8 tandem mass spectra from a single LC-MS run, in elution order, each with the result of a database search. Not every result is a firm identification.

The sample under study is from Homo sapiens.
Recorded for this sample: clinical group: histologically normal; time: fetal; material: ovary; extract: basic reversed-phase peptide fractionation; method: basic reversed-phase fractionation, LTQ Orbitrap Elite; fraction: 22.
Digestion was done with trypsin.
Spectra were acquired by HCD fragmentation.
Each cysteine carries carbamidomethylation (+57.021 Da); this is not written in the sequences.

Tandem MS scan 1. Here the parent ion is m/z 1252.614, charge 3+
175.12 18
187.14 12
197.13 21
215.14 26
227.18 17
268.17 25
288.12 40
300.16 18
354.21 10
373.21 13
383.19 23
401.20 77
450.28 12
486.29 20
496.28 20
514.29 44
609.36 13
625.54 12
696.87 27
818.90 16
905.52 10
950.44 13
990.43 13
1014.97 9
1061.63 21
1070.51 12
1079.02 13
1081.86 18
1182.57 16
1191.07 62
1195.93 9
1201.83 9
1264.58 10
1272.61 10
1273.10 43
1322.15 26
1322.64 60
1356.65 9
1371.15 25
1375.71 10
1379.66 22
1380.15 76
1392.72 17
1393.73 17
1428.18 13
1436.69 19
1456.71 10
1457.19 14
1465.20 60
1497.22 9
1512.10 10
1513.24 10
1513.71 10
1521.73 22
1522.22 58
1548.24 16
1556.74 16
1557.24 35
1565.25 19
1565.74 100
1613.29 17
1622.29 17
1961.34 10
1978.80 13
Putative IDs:
#1 ITADLLSNGIDVYPQKEFDEDSEDRLVNEKFR	highly likely
Protein's organism: Homo sapiens; Order taken from the database: I1-T2, A3-D4, N8-I10, P14-D19, E20-D21, S22-D24, L26-E29, K30-F31
Fragment assignments:
175.12 18 y(1)
187.14 12 a(2)
197.13 21 b(2)-H2O
215.14 26 b(2)
227.18 17 int. LL
268.17 25 b(3)-H2O
288.12 40 int. TAD
300.16 18 int. ADL
354.21 10 int. PQK
373.21 13 a(4)
383.19 23 b(4)-H2O
401.20 77 b(4)
450.28 12 y(3)
486.29 20 a(5)
496.28 20 b(5)-H2O
514.29 44 b(5)
609.36 13 b(6)-H2O
625.54 12 unknown
696.87 27 y(11)^2
818.90 16 y(13)^2
905.52 10 y(7)
950.44 13 unknown
990.43 13 unknown
1014.97 9 unknown
1061.63 21 y(8)
1070.51 12 unknown
1079.02 13 unknown
1081.86 18 unknown
1182.57 16 b(21)^2
1191.07 62 y(19)^2
1195.93 9 unknown
1201.83 9 unknown
1264.58 10 unknown
1272.61 10 y(20)^2
1273.10 43 unknown
1322.15 26 y(21)^2
1322.64 60 y(21)^2 13C
1356.65 9 unknown
1371.15 25 y(22)-NH3^2
1375.71 10 b(13)
1379.66 22 y(22)^2
1380.15 76 unknown
1392.72 17 y(11)
1393.73 17 y(11) 13C
1428.18 13 unknown
1436.69 19 unknown
1456.71 10 unknown
1457.19 14 unknown
1465.20 60 unknown
1497.22 9 unknown
1512.10 10 unknown
1513.24 10 unknown
1513.71 10 unknown
1521.73 22 y(25)^2
1522.22 58 y(25)^2 13C
1548.24 16 unknown
1556.74 16 y(26)-NH3^2
1557.24 35 y(26)-NH3^2 13C
1565.25 19 y(26)^2
1565.74 100 unknown
1613.29 17 y(27)-NH3^2
1622.29 17 unknown
1961.34 10 unknown
1978.80 13 unknown

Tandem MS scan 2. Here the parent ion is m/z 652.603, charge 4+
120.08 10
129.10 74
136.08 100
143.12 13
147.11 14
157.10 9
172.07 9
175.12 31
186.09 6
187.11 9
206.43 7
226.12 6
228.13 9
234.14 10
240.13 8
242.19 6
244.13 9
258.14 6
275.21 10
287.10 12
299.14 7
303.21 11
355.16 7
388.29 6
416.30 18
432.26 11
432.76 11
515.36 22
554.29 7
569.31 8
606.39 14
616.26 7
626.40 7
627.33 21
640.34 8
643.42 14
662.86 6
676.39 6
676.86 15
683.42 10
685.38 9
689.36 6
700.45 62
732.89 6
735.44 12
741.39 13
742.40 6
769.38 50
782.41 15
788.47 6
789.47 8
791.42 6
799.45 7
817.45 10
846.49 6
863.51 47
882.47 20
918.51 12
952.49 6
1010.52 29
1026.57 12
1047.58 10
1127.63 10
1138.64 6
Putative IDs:
#1 [+42.0106]-AALRDAEIQKDVQTYYGQVLKR	almost certain
Protein's organism: Homo sapiens; Order taken from the database: A1-D5, K10-D11
Fragment assignments:
120.08 10 unknown
129.10 74 unknown
136.08 100 imm(Y)
143.12 13 unknown
147.11 14 unknown
157.10 9 a(2)
172.07 9 unknown
175.12 31 y(1)
186.09 6 int. GQ
187.11 9 unknown
206.43 7 unknown
226.12 6 unknown
228.13 9 int. VQ
234.14 10 unknown
240.13 8 unknown
242.19 6 int. LK
244.13 9 int. KD
258.14 6 unknown
275.21 10 unknown
287.10 12 unknown
299.14 7 unknown
303.21 11 y(2)
355.16 7 unknown
388.29 6 unknown
416.30 18 y(3)
432.26 11 y(7)^2
432.76 11 y(7)^2 13C
515.36 22 y(4)
554.29 7 unknown
569.31 8 b(5)
606.39 14 unknown
616.26 7 unknown
626.40 7 y(5)-NH3
627.33 21 b(11)^2
640.34 8 b(6)
643.42 14 y(5)
662.86 6 unknown
676.39 6 unknown
676.86 15 b(12)^2
683.42 10 y(6)-NH3
685.38 9 unknown
689.36 6 unknown
700.45 62 y(6)
732.89 6 unknown
735.44 12 unknown
741.39 13 a(7)
742.40 6 unknown
769.38 50 b(7)
782.41 15 b(14)-H2O^2
788.47 6 unknown
789.47 8 unknown
791.42 6 b(14)^2
799.45 7 y(13)^2
817.45 10 unknown
846.49 6 y(7)-NH3
863.51 47 y(7)
882.47 20 b(8)
918.51 12 unknown
952.49 6 unknown
1010.52 29 b(9)
1026.57 12 y(8)
1047.58 10 unknown
1127.63 10 y(9)
1138.64 6 unknown

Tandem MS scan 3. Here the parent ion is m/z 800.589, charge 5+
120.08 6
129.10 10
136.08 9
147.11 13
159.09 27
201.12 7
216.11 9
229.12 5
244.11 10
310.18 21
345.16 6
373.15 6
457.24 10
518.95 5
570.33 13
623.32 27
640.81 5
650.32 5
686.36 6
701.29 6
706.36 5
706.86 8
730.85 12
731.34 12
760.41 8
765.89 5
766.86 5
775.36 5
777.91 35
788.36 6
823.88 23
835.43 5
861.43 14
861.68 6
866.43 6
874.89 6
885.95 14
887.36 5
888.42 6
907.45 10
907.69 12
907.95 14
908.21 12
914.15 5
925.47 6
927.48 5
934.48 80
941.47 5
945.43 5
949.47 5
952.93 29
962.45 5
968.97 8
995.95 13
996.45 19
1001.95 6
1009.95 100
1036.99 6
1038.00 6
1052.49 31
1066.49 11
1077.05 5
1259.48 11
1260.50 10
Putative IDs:
#1 [+42.0106]-SGWADERGGEGDGRIYVGNLPTDVREKDLEDLFYK	highly likely
Protein's organism: Homo sapiens; Order taken from the database: S1-W3, A4-D12, G13-Y16, V17-G18, V24-D28, L29-D31
Fragment assignments:
120.08 6 imm(F)
129.10 10 y(1)-H2O
136.08 9 imm(Y)
147.11 13 y(1)
159.09 27 imm(W)
201.12 7 int. DL-CO
216.11 9 int. GW-CO
229.12 5 int. DL
244.11 10 int. GW
310.18 21 y(2)
345.16 6 a(3)
373.15 6 b(3)
457.24 10 y(3)
518.95 5 y(12)^3
570.33 13 y(4)
623.32 27 y(15)^3
640.81 5 unknown
650.32 5 unknown
686.36 6 unknown
701.29 6 unknown
706.36 5 unknown
706.86 8 unknown
730.85 12 unknown
731.34 12 unknown
760.41 8 unknown
765.89 5 unknown
766.86 5 unknown
775.36 5 unknown
777.91 35 y(12)^2
788.36 6 unknown
823.88 23 unknown
835.43 5 y(13)^2
861.43 14 unknown
861.68 6 unknown
866.43 6 unknown
874.89 6 b(16)^2
885.95 14 y(14)^2
887.36 5 unknown
888.42 6 unknown
907.45 10 unknown
907.69 12 unknown
907.95 14 unknown
908.21 12 unknown
914.15 5 y(23)^3
925.47 6 y(15)-H2O^2
927.48 5 y(7)
934.48 80 y(15)^2
941.47 5 unknown
945.43 5 unknown
949.47 5 unknown
952.93 29 b(18)^2
962.45 5 unknown
968.97 8 unknown
995.95 13 unknown
996.45 19 unknown
1001.95 6 unknown
1009.95 100 b(19)^2
1036.99 6 unknown
1038.00 6 unknown
1052.49 31 unknown
1066.49 11 b(20)^2
1077.05 5 unknown
1259.48 11 unknown
1260.50 10 unknown

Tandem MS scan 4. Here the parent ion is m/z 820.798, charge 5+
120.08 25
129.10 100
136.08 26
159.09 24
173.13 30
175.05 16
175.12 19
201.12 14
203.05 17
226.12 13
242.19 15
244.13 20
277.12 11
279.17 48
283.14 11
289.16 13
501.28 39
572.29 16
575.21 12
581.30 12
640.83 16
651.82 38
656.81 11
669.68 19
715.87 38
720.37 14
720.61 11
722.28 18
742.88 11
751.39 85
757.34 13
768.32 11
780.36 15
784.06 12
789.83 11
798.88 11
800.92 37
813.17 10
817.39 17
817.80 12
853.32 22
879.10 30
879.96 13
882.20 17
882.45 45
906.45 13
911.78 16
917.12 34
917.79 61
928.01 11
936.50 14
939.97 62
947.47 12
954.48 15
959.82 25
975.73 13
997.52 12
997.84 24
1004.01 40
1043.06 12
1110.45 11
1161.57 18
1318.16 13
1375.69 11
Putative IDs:
#1 [+42.0106]-CDKEFMWALKNGDLDEVKDYVAKGEDVNRTLEGGR	almost certain
Protein's organism: Homo sapiens; Order taken from the database: D2-E4, W7-A8, G12-L14, D15-V17, G24-D26, V27-E32
Fragment assignments:
120.08 25 imm(F)
129.10 100 unknown
136.08 26 imm(Y)
159.09 24 imm(W)
173.13 30 unknown
175.05 16 a(1)
175.12 19 y(1)
201.12 14 unknown
203.05 17 b(1)
226.12 13 unknown
242.19 15 int. LK
244.13 20 int. DK
277.12 11 int. EF
279.17 48 unknown
283.14 11 unknown
289.16 13 y(3)
501.28 39 y(9)^2
572.29 16 unknown
575.21 12 b(4)
581.30 12 unknown
640.83 16 unknown
651.82 38 y(12)^2
656.81 11 unknown
669.68 19 y(18)^3
715.87 38 y(13)^2
720.37 14 unknown
720.61 11 unknown
722.28 18 b(5)
742.88 11 y(14)-NH3^2
751.39 85 y(14)^2
757.34 13 unknown
768.32 11 unknown
780.36 15 unknown
784.06 12 y(21)^3
789.83 11 unknown
798.88 11 unknown
800.92 37 y(15)^2
813.17 10 unknown
817.39 17 prec-NH3^5
817.80 12 unknown
853.32 22 b(6)
879.10 30 y(24)^3
879.96 13 unknown
882.20 17 unknown
882.45 45 y(16)^2
906.45 13 unknown
911.78 16 unknown
917.12 34 y(25)^3
917.79 61 unknown
928.01 11 unknown
936.50 14 unknown
939.97 62 y(17)^2
947.47 12 unknown
954.48 15 unknown
959.82 25 y(26)^3
975.73 13 unknown
997.52 12 y(27)^3
997.84 24 y(27)^3 13C
1004.01 40 y(18)^2
1043.06 12 unknown
1110.45 11 unknown
1161.57 18 unknown
1318.16 13 unknown
1375.69 11 unknown

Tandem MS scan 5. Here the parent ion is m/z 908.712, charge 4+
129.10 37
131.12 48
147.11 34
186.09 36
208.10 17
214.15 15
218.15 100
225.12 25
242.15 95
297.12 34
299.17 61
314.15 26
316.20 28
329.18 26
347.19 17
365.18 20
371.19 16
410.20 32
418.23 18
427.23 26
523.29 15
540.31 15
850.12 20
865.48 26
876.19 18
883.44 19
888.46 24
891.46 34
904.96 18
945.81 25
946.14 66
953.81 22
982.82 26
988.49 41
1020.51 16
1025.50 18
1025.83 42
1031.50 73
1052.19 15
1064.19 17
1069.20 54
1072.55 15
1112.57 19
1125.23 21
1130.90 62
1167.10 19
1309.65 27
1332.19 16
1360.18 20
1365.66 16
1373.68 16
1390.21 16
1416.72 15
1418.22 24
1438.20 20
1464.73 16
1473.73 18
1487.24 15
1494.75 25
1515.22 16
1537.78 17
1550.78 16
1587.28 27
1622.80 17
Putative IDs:
#1 LQGQLEQGDDTAAERLEKVYEELRATGAAAAEAK	highly likely
Protein's organism: Homo sapiens; Order taken from the database: L1-Q2, G8-D9, T11-V19, Y20-A30
Fragment assignments:
129.10 37 y(1)-H2O
131.12 48 unknown
147.11 34 y(1)
186.09 36 int. QG
208.10 17 unknown
214.15 15 a(2)
218.15 100 y(2)
225.12 25 b(2)-NH3
242.15 95 b(2)
297.12 34 unknown
299.17 61 b(3)
314.15 26 int. QGQ
316.20 28 unknown
329.18 26 y(3)-H2O
347.19 17 y(3)
365.18 20 unknown
371.19 16 int. QLE
410.20 32 b(4)-NH3
418.23 18 y(4)
427.23 26 b(4)
523.29 15 b(5)-NH3
540.31 15 b(5)
850.12 20 y(24)^3
865.48 26 unknown
876.19 18 unknown
883.44 19 unknown
888.46 24 y(25)^3
891.46 34 unknown
904.96 18 unknown
945.81 25 y(27)^3
946.14 66 y(27)^3 13C
953.81 22 unknown
982.82 26 unknown
988.49 41 y(28)^3
1020.51 16 unknown
1025.50 18 unknown
1025.83 42 unknown
1031.50 73 y(29)^3
1052.19 15 unknown
1064.19 17 unknown
1069.20 54 y(30)^3
1072.55 15 unknown
1112.57 19 unknown
1125.23 21 unknown
1130.90 62 y(32)^3
1167.10 19 unknown
1309.65 27 unknown
1332.19 16 y(25)^2
1360.18 20 unknown
1365.66 16 unknown
1373.68 16 unknown
1390.21 16 unknown
1416.72 15 unknown
1418.22 24 y(27)^2
1438.20 20 unknown
1464.73 16 unknown
1473.73 18 y(28)-NH3^2
1487.24 15 unknown
1494.75 25 unknown
1515.22 16 unknown
1537.78 17 unknown
1550.78 16 y(15)
1587.28 27 unknown
1622.80 17 unknown

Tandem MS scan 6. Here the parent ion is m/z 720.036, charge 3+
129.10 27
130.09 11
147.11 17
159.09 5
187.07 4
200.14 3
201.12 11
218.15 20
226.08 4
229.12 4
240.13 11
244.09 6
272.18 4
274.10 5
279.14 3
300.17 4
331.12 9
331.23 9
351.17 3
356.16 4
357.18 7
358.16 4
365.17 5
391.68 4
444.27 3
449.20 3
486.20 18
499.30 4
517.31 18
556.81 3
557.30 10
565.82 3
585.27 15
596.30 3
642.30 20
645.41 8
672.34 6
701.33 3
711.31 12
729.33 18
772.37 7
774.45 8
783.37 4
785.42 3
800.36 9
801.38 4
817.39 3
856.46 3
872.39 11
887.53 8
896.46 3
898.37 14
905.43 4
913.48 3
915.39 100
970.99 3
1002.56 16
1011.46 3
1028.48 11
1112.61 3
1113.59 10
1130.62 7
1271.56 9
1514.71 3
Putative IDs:
#1 [+43.0058]-GGRGDVGSADIQDLEKWLAK	almost certain
Protein's organism: Homo sapiens; Order taken from the database: G1-D5
Fragment assignments:
129.10 27 y(1)-H2O
130.09 11 y(1)-NH3
147.11 17 y(1)
159.09 5 imm(W)
187.07 4 int. AD
200.14 3 y(2)-H2O
201.12 11 y(2)-NH3
218.15 20 y(2)
226.08 4 unknown
229.12 4 int. DI
240.13 11 unknown
244.09 6 int. QD
272.18 4 int. WL-CO
274.10 5 int. SAD
279.14 3 unknown
300.17 4 int. WL
331.12 9 int. GSAD
331.23 9 y(3)
351.17 3 unknown
356.16 4 b(8)-H2O^2
357.18 7 int. DIQ
358.16 4 int. DLE
365.17 5 b(8)^2
391.68 4 b(9)-H2O^2
444.27 3 y(7)^2
449.20 3 b(10)-H2O^2
486.20 18 b(5)
499.30 4 y(4)-H2O
517.31 18 y(4)
556.81 3 y(9)-H2O^2
557.30 10 y(9)-NH3^2
565.82 3 y(9)^2
585.27 15 b(6)
596.30 3 unknown
642.30 20 b(7)
645.41 8 y(5)
672.34 6 unknown
701.33 3 a(8)
711.31 12 b(8)-H2O
729.33 18 b(8)
772.37 7 a(9)
774.45 8 y(6)
783.37 4 unknown
785.42 3 unknown
800.36 9 b(9)
801.38 4 unknown
817.39 3 unknown
856.46 3 unknown
872.39 11 unknown
887.53 8 y(7)
896.46 3 unknown
898.37 14 b(10)-NH3
905.43 4 b(17)-H2O^2
913.48 3 unknown
915.39 100 b(10)
970.99 3 unknown
1002.56 16 y(8)
1011.46 3 unknown
1028.48 11 b(11)
1112.61 3 y(9)-H2O
1113.59 10 y(9)-NH3
1130.62 7 y(9)
1271.56 9 b(13)
1514.71 3 unknown

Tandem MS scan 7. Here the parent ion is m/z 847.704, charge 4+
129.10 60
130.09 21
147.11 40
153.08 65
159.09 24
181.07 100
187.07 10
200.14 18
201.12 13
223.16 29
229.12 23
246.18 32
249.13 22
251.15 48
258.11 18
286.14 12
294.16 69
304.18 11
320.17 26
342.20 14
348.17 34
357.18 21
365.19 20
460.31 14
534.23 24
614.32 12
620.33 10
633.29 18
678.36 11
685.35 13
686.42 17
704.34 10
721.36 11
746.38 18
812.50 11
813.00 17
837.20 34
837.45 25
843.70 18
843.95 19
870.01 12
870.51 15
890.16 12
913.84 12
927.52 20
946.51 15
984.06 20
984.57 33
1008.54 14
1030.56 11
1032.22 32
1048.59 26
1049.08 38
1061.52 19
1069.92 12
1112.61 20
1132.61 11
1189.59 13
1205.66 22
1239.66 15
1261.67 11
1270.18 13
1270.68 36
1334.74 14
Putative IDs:
#1 [+43.0058]-HLAGEVAKEWQELDDAEKVQREPLLTLVK	almost certain
Protein's organism: Homo sapiens; Order taken from the database: G4-E5, V6-A7, A16-L25, T26-L27
Fragment assignments:
129.10 60 y(1)-H2O
130.09 21 y(1)-NH3
147.11 40 y(1)
153.08 65 a(1)
159.09 24 imm(W)
181.07 100 b(1)
187.07 10 int. GE
200.14 18 int. AK
201.12 13 int. EV-CO
223.16 29 unknown
229.12 23 int. EV
246.18 32 y(2)
249.13 22 unknown
251.15 48 unknown
258.11 18 int. QE
286.14 12 int. GEV
294.16 69 b(2)
304.18 11 unknown
320.17 26 unknown
342.20 14 unknown
348.17 34 unknown
357.18 21 int. AGEV
365.19 20 b(3)
460.31 14 y(4)
534.23 24 unknown
614.32 12 unknown
620.33 10 unknown
633.29 18 unknown
678.36 11 unknown
685.35 13 unknown
686.42 17 unknown
704.34 10 unknown
721.36 11 b(7)
746.38 18 unknown
812.50 11 y(14)^2
813.00 17 y(14)^2 13C
837.20 34 unknown
837.45 25 unknown
843.70 18 unknown
843.95 19 unknown
870.01 12 y(15)^2
870.51 15 y(15)^2 13C
890.16 12 unknown
913.84 12 unknown
927.52 20 y(16)^2
946.51 15 y(24)^3
984.06 20 y(17)^2
984.57 33 y(17)^2 13C
1008.54 14 y(26)^3
1030.56 11 unknown
1032.22 32 y(27)^3
1048.59 26 y(18)^2
1049.08 38 y(18)^2 13C
1061.52 19 unknown
1069.92 12 y(28)^3
1112.61 20 y(19)^2
1132.61 11 unknown
1189.59 13 unknown
1205.66 22 y(20)^2
1239.66 15 unknown
1261.67 11 y(21)-NH3^2
1270.18 13 y(21)^2
1270.68 36 y(21)^2 13C
1334.74 14 unknown

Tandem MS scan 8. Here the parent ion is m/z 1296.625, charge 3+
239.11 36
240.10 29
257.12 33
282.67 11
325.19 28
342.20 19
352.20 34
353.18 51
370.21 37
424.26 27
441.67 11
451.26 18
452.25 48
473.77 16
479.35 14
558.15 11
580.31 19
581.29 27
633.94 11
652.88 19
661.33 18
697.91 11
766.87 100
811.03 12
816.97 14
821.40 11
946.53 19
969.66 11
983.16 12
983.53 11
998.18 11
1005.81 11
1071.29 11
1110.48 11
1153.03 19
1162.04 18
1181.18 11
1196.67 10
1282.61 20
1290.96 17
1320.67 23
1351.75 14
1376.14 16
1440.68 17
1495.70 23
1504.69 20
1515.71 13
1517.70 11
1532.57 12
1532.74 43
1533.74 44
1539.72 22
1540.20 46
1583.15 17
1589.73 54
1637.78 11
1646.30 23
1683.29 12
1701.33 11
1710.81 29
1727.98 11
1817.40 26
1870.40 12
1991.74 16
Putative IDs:
#1 QQLVELVAEQADLEQTFNPSDPDCVDRLLQCTR	about even
Fragment assignments:
239.11 36 b(2)-H2O
240.10 29 b(2)-NH3
257.12 33 b(2)
282.67 11 unknown
325.19 28 unknown
342.20 19 int. LVE
352.20 34 b(3)-H2O
353.18 51 b(3)-NH3
370.21 37 b(3)
424.26 27 unknown
441.67 11 unknown
451.26 18 b(4)-H2O
452.25 48 b(4)-NH3
473.77 16 y(7)^2
479.35 14 unknown
558.15 11 unknown
580.31 19 b(5)-H2O
581.29 27 b(5)-NH3
633.94 11 unknown
652.88 19 unknown
661.33 18 unknown
697.91 11 unknown
766.87 100 y(12)^2
811.03 12 unknown
816.97 14 unknown
821.40 11 unknown
946.53 19 y(7)
969.66 11 unknown
983.16 12 unknown
983.53 11 unknown
998.18 11 unknown
1005.81 11 unknown
1071.29 11 unknown
1110.48 11 unknown
1153.03 19 y(19)-NH3^2
1162.04 18 unknown
1181.18 11 unknown
1196.67 10 unknown
1282.61 20 y(21)^2
1290.96 17 prec-NH3^3
1320.67 23 y(10)
1351.75 14 unknown
1376.14 16 unknown
1440.68 17 unknown
1495.70 23 unknown
1504.69 20 unknown
1515.71 13 y(12)-NH3
1517.70 11 unknown
1532.57 12 unknown
1532.74 43 y(12)
1533.74 44 y(12) 13C
1539.72 22 y(26)^2
1540.20 46 unknown
1583.15 17 unknown
1589.73 54 unknown
1637.78 11 unknown
1646.30 23 unknown
1683.29 12 unknown
1701.33 11 unknown
1710.81 29 unknown
1727.98 11 unknown
1817.40 26 unknown
1870.40 12 unknown
1991.74 16 unknown